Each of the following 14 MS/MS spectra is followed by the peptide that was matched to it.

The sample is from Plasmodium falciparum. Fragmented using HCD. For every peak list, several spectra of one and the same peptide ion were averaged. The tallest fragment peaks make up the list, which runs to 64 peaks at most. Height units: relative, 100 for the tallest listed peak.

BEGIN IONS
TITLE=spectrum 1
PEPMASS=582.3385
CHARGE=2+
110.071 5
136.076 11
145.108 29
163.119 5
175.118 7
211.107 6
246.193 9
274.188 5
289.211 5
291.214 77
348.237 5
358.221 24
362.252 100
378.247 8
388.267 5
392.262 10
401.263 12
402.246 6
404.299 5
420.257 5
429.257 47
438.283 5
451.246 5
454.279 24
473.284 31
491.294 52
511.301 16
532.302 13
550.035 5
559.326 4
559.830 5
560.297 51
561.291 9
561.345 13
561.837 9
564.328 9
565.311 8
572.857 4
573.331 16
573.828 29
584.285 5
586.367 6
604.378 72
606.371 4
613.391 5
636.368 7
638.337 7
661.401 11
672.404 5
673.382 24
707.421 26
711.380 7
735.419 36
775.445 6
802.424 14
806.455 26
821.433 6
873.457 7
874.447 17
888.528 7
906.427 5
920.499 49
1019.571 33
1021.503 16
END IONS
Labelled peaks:
145.108 intact tag
274.188 y1-17
291.214 y1
358.221 b2
362.252 y2
401.263 a3
429.257 b3
473.284 y3-18
491.294 y3
532.302 a4
560.297 b4
561.291 b4 M+1
573.331 precursor-18^2
573.828 precursor-17^2
586.367 y4-18
604.378 y4
673.382 b5
735.419 y5
802.424 b6
806.455 y6
873.457 b7
920.499 y7
ID: [+144.1021]-VNAMLEAK[+144.1021] (near certain, 99%)
Formula: C45[13C]6H90N12[15N]2O14S
Calculated mass: 1162.6624 Da

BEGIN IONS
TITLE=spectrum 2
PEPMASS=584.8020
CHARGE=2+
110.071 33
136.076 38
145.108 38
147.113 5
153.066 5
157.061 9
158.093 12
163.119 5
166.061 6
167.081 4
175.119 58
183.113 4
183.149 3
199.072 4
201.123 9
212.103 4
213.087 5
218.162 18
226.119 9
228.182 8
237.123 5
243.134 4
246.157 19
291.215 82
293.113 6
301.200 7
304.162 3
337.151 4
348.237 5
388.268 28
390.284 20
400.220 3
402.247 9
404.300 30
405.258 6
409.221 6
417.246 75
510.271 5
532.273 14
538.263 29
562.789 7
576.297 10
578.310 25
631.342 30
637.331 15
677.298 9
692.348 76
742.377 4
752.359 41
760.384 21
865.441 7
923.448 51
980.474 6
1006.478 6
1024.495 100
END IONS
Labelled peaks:
136.076 Imm-Y
145.108 intact tag
158.093 y1-17
175.119 y1
218.162 a1
243.134 int. LE
246.157 b1
293.113 int. YE
304.162 y2
400.220 y3-17
409.221 b2
417.246 y3
510.271 a3
532.273 y4
538.263 b3
631.342 y5
637.331 b4
742.377 y6-18
752.359 b5
760.384 y6
865.441 b6
923.448 y7
ID: [+144.1021]-TYEVDLER (near certain, 99%)
Formula: C48[13C]3H81N12[15N]O18
Calculated mass: 1167.5894 Da

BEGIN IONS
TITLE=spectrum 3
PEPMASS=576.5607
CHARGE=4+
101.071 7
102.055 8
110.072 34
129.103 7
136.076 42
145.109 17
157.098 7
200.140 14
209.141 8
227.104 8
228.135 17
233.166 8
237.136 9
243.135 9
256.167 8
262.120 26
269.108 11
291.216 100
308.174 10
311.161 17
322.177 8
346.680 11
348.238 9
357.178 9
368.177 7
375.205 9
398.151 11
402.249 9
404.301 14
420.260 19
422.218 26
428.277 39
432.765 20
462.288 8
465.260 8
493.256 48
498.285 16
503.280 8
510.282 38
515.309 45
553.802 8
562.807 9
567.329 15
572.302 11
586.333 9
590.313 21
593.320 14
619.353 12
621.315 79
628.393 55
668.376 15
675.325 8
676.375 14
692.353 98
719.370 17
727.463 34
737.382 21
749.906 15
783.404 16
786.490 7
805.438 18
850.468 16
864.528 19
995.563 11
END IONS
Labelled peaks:
101.071 Imm-Q
102.055 Imm-E
110.072 Imm-H
136.076 Imm-Y
145.109 intact tag
200.140 int. NL-28
209.141 int. HV-28
228.135 int. NL
237.136 int. HV
243.135 int. LE
262.120 int. FN
269.108 int. MH
291.216 y1
308.174 b1
357.178 int. NLE
368.177 int. MHV
375.205 int. LFN
398.151 int. EMH
422.218 b2
428.277 y2
432.765 y6^2
465.260 a3
493.256 b3
498.285 y7^2
515.309 y3
553.802 y8-18^2
562.807 y8^2
572.302 precursor-17^4
593.320 a4
619.353 y9^2
621.315 b4
628.393 y4
675.325 b5-17
676.375 y10^2
692.353 b5
727.463 y5
749.906 y11^2
805.438 b6
864.528 y6
995.563 y7
ID: [+144.1021]-YNAQALFNLEMHVLSHK[+144.1021] (near certain, 99%)
Formula: C99[13C]6H163N27[15N]2O27S
Calculated mass: 2302.2136 Da
From protein: Falcilysin (FLN, Q76NL8)
Species: Plasmodium falciparum

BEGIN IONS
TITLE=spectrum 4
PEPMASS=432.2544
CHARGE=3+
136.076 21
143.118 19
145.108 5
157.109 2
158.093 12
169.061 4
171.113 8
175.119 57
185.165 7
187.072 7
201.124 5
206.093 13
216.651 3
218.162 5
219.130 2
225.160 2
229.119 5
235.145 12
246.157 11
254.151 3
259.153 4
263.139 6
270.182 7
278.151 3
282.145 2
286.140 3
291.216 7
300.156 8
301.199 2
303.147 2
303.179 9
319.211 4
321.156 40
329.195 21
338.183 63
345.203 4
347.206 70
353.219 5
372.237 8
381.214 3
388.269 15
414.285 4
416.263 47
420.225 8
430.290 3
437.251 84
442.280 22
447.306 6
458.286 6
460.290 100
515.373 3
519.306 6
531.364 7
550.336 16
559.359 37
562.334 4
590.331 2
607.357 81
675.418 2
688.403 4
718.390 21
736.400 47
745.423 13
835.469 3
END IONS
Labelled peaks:
136.076 Imm-Y
143.118 int. GL-28
145.108 intact tag
157.109 y1-18
158.093 y1-17
169.061 int. EG-18
171.113 int. GL
175.119 y1
187.072 int. EG
201.124 int. VE-28
218.162 a1
219.130 y3^2
229.119 int. VE
235.145 int. VY-28
246.157 b1
263.139 int. VY
270.182 int. GLV
282.145 int. EGL-18
286.140 int. VEG
300.156 int. EGL
319.211 a2
321.156 y2-17
329.195 b2-18
338.183 y2
347.206 b2
420.225 y3-17
437.251 y3
442.280 b3-18
460.290 b3
531.364 a4
550.336 y4
559.359 b4
590.331 y5-17
607.357 y5
688.403 b5
718.390 y6-18
736.400 y6
745.423 b6
835.469 y7
ID: [+144.1021]-TTIVEGLVYR (near certain, 99%)
Formula: C56[13C]3H99N14[15N]O17
Calculated mass: 1293.7414 Da

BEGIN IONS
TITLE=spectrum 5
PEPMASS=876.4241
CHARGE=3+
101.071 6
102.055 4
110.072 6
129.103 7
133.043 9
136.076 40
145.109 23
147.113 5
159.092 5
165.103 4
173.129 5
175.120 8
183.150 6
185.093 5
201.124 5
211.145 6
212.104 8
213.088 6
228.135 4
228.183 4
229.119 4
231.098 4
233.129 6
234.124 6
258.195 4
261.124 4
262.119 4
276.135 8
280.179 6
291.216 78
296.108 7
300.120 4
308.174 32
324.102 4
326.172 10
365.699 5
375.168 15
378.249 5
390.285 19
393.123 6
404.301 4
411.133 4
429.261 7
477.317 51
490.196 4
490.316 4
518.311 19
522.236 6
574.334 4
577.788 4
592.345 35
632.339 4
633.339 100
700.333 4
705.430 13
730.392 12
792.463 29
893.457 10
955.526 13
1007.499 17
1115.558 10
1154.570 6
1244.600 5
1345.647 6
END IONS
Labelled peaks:
101.071 Imm-Q
102.055 Imm-E
133.043 Imm-C(cam)
136.076 Imm-Y
145.109 intact tag
173.129 int. SI-28
183.150 int. PI-28
185.093 int. DP-28
201.124 int. SI
211.145 int. PI
213.088 int. DP
229.119 int. ID
231.098 int. TE
233.129 int. PY-28
234.124 int. NF-28
261.124 int. PY
262.119 int. NF
276.135 int. FQ
280.179 a1
291.216 y1
296.108 int. C[+57.0215]Y-28
308.174 b1
324.102 int. C[+57.0215]Y
326.172 int. PID
375.168 int. PYN
390.285 y2
393.123 int. C[+57.0215]YS-18
411.133 int. C[+57.0215]YS
477.317 y3
490.196 int. DPYN
490.316 a3
518.311 b3
522.236 int. PYNF
574.334 y4-18
592.345 y4
633.339 b4
700.333 int. PIDPYN
705.430 y5
730.392 b5
792.463 y6
893.457 b6
955.526 y7
1007.499 b7
1115.558 y8
1154.570 b8
1244.600 y9
1345.647 y10
ID: [+144.1021]-YPIDPYNFQTEC[+57.0215]YSIDSVK[+144.1021] (near certain, 99%)
Formula: C114[13C]6H175N25[15N]2O37S
Calculated mass: 2626.2505 Da

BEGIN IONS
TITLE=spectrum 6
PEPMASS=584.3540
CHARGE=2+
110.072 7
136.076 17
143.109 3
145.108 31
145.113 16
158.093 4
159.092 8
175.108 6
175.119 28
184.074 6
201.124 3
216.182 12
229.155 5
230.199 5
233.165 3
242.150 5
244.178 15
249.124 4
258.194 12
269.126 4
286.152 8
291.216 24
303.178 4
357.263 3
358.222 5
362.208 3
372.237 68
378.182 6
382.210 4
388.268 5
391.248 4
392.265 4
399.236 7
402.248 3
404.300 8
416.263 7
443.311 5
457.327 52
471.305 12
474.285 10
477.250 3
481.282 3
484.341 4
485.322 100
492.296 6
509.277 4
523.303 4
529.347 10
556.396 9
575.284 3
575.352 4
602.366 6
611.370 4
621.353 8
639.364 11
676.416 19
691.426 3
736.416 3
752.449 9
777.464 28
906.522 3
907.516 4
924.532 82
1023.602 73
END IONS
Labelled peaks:
145.108 intact tag
158.093 y1-17
175.119 y1
216.182 a1
244.178 b1
286.152 y2-17
303.178 y2
362.208 int. TFI
391.248 b2
399.236 y3-17
416.263 y3
474.285 b3-18
492.296 b3
509.277 int. FTFI
529.347 y4
575.352 precursor-18^2
611.370 a4
621.353 b4-18
639.364 b4
676.416 y5
752.449 b5
777.464 y6
906.522 y7-18
907.516 y7-18 M+1
924.532 y7
ID: [+144.1021]-VFTFILQR (near certain, 99%)
Formula: C54[13C]3H90N13[15N]O12
Calculated mass: 1166.6934 Da

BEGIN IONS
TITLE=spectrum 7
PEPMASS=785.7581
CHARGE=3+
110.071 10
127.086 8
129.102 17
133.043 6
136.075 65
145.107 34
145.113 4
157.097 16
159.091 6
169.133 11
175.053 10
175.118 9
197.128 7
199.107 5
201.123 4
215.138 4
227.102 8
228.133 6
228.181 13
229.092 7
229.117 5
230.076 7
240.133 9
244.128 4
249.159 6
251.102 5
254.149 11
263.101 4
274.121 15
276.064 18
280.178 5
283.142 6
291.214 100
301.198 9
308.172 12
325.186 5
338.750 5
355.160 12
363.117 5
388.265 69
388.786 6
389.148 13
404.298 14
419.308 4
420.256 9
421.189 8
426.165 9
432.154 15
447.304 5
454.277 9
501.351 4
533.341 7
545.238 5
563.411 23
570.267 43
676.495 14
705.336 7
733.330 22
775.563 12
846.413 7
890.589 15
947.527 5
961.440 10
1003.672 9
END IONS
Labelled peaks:
136.075 Imm-Y
145.107 intact tag
201.123 int. LD-28
229.092 int. NN
229.117 int. LD
230.076 int. DN
263.101 int. FD
280.178 a1
291.214 y1
308.172 b1
338.750 y3^2
426.165 int. FDY
563.411 y2
570.267 b3
676.495 y3
705.336 a4
733.330 b4
775.563 y4
846.413 b5
890.589 y5
961.440 b6
1003.672 y6
ID: [+144.1021]-YFDYLDNNYLDVLK[+144.1021]K[+144.1021] (near certain, 99%)
Formula: C103[13C]9H167N22[15N]3O30
Calculated mass: 2354.2524 Da

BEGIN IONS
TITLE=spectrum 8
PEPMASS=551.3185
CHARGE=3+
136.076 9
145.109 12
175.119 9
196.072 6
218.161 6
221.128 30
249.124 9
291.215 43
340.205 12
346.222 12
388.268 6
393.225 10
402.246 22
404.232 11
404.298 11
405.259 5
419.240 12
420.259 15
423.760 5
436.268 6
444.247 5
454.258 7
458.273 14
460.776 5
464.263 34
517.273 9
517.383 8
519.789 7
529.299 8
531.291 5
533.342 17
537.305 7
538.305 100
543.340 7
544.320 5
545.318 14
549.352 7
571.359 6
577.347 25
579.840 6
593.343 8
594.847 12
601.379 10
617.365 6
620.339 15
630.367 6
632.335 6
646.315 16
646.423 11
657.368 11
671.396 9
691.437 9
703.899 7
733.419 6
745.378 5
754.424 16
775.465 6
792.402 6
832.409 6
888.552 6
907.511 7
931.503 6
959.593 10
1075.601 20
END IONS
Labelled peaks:
145.109 intact tag
175.119 y1
218.161 a1
346.222 y4^2
393.225 b2
402.246 int. EK[+144.1021]
419.240 y3
436.268 a3
454.258 y6^2
464.263 b3
529.299 y8-18^2
538.305 y8^2
545.318 precursor-18^3
549.352 a4
577.347 b4
594.847 y9^2
630.367 y10^2
657.368 b10-17^2
691.437 y4
703.899 y11^2
754.424 int. PASEK[+144.1021]P
907.511 y6
1075.601 y8
ID: [+144.1021]-TFAIPASEK[+144.1021]PFR (near certain, 99%)
Formula: C72[13C]6H122N18[15N]2O19
Calculated mass: 1650.9337 Da

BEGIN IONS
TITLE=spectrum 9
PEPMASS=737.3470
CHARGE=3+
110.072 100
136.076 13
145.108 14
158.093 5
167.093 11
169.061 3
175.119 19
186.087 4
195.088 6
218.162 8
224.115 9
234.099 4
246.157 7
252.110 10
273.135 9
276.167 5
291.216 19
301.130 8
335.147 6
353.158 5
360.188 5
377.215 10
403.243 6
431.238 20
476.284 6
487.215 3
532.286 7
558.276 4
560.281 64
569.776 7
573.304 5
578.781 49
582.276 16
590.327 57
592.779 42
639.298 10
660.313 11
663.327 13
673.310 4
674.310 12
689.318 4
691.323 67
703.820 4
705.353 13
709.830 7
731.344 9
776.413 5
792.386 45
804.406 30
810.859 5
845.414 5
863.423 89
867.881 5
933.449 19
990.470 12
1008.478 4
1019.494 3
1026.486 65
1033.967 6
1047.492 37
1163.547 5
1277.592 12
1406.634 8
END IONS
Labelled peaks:
110.072 Imm-H
136.076 Imm-Y
145.108 intact tag
158.093 y1-17
167.093 int. GH-28
175.119 y1
186.087 int. GQ
195.088 int. GH
218.162 a1
246.157 b1
252.110 int. GGH
273.135 int. HY-28
276.167 y2
301.130 int. HY
360.188 y3-17
377.215 y3
403.243 a3
431.238 b3
476.284 y4
532.286 a4
560.281 b4
573.304 y5-17
582.276 y10^2
590.327 y5
592.779 b10^2
639.298 y12^2
663.327 a5
673.310 b5-18
674.310 b11^2
691.323 b5
703.820 y13^2
705.353 y6
709.830 b12^2
731.344 precursor-18^3
776.413 a6
792.386 y7
804.406 b6
810.859 b14^2
845.414 y8-18
863.423 y8
867.881 b15^2
933.449 b7
990.470 b8
1008.478 y9-18
1019.494 a9
1026.486 y9
1047.492 b9
1163.547 y10
1277.592 y12
1406.634 y13
ID: [+144.1021]-TGQEMIEGGHYASDNVTTR (near certain, 99%)
Formula: C88[13C]3H144N27[15N]O34S
Calculated mass: 2209.0191 Da

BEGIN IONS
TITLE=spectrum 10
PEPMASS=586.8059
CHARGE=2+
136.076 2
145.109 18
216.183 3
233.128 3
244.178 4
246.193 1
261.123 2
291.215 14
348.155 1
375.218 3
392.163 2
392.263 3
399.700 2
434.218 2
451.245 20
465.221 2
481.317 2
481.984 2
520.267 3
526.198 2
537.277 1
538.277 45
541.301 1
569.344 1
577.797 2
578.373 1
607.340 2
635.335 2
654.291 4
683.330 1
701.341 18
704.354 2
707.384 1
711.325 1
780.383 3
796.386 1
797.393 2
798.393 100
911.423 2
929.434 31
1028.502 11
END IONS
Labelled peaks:
136.076 Imm-Y
145.109 intact tag
216.183 a1
233.128 int. PY-28
244.178 b1
261.123 int. PY
291.215 y1
348.155 int. PYS
375.218 b2
392.163 int. MPY
399.700 y5^2
434.218 y2-17
451.245 y2
465.221 y6^2
520.267 y3-18
538.277 y3
577.797 precursor-18^2
607.340 a4
635.335 b4
683.330 y4-18
701.341 y4
704.354 b5-18
780.383 y5-18
798.393 y5
911.423 y6-18
929.434 y6
ID: [+144.1021]-VMPYSC[+57.0215]K[+144.1021] (near certain, 99%)
Formula: C46[13C]6H85N11[15N]2O13S2
Calculated mass: 1171.5973 Da

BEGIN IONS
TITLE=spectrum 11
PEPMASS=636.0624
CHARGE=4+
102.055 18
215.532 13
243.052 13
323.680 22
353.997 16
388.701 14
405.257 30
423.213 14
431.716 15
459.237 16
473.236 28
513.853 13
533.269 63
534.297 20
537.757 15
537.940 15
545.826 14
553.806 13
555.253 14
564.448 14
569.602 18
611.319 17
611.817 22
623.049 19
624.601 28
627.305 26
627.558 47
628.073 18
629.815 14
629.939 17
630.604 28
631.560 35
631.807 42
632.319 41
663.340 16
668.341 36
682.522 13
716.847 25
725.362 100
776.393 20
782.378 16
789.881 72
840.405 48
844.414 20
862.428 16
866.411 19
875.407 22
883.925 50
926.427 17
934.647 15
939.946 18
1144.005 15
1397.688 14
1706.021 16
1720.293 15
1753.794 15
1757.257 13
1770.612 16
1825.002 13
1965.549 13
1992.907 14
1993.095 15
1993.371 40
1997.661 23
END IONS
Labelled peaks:
102.055 Imm-E
405.257 y2
533.269 b4
534.297 y3
553.806 y7^2
611.319 y8^2
611.817 y8^2 M+1
631.560 precursor-18^4
631.807 precursor-17^4
663.340 y4
668.341 y9^2
716.847 y10-17^2
725.362 y10^2
789.881 y11^2
840.405 y12^2
844.414 b7-18
862.428 b7
875.407 y13-17^2
883.925 y13^2
939.946 b15^2
ID: [+144.1021]-TSEALESTENNDK[+144.1021]GNEENK[+144.1021] (near certain, 99%)
Formula: C94[13C]9H169N28[15N]3O43
Calculated mass: 2540.2204 Da

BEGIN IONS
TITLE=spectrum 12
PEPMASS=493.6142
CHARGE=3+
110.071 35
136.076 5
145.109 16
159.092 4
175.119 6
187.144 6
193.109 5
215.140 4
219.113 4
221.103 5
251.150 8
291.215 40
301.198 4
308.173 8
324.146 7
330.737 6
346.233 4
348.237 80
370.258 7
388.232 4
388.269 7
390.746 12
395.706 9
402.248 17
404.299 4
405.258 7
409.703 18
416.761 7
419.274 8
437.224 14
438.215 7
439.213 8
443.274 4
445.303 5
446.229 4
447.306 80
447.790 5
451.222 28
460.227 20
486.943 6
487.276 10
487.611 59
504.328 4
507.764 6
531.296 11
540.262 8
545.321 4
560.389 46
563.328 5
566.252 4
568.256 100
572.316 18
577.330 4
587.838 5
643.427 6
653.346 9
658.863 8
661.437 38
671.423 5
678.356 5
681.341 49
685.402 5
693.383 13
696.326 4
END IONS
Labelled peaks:
110.071 Imm-H
136.076 Imm-Y
145.109 intact tag
187.144 int. TL-28
215.140 int. TL
251.150 int. IH
291.215 y1
308.173 b1
348.237 y2
390.746 y6-18^2
409.703 b5^2
439.213 b2
447.306 y3
451.222 b6-18^2
460.227 b6^2
487.611 precursor-18^3
507.764 b7-18^2
540.262 a3
560.389 y4
568.256 b3
577.330 y9-18^2
643.427 y5-18
653.346 a4
661.437 y5
681.341 b4
ID: [+144.1021]-YMEIHTLVGK[+144.1021] (near certain, 99%)
Formula: C62[13C]6H111N15[15N]2O17S
Calculated mass: 1477.8207 Da

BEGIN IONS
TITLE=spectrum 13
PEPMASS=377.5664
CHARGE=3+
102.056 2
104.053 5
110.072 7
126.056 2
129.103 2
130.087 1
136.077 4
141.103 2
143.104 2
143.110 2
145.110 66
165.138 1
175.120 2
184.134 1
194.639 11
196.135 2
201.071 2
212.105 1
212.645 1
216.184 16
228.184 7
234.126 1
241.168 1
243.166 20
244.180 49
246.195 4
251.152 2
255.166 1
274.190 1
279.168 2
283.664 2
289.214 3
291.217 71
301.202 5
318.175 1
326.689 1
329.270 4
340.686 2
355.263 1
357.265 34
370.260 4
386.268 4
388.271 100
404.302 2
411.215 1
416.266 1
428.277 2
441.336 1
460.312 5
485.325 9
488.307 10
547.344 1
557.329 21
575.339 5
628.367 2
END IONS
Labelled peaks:
104.053 Imm-M
145.110 intact tag
194.639 y2^2
216.184 a1
243.166 y3^2
244.180 b1
274.190 y1-17
291.217 y1
329.270 a2
357.265 b2
370.260 y2-18
388.271 y2
460.312 a3
485.325 y3
488.307 b3
547.344 a4
557.329 b4-18
575.339 b4
628.367 b5-18
ID: [+144.1021]-VIMSAPPK[+144.1021] (near certain, 99%)
Formula: C46[13C]6H91N11[15N]2O12S
Calculated mass: 1129.6773 Da

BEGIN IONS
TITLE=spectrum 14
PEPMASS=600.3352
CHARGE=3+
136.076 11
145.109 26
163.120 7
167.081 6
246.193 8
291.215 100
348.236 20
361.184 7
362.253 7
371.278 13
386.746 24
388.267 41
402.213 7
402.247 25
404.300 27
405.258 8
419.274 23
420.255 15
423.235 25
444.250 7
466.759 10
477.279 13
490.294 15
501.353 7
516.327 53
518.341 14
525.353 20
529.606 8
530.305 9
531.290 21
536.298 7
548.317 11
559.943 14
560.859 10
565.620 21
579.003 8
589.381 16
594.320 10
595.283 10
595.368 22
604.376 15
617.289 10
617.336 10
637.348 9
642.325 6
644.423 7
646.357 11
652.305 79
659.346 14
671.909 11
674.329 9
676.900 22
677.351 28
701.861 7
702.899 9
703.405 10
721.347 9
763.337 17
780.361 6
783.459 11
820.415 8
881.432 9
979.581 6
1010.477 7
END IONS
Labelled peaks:
145.109 intact tag
291.215 y1
404.300 y2
490.294 y8^2
518.341 y3
579.003 precursor-64^3
589.381 y4
721.347 b5
783.459 y6
820.415 b6
979.581 y8
ID: [+144.1021]-VLC[+57.0215]M[+15.9949]GVPVGHANLK[+144.1021] (near certain, 99%)
Formula: C73[13C]6H135N21[15N]2O20S2
Calculated mass: 1797.9837 Da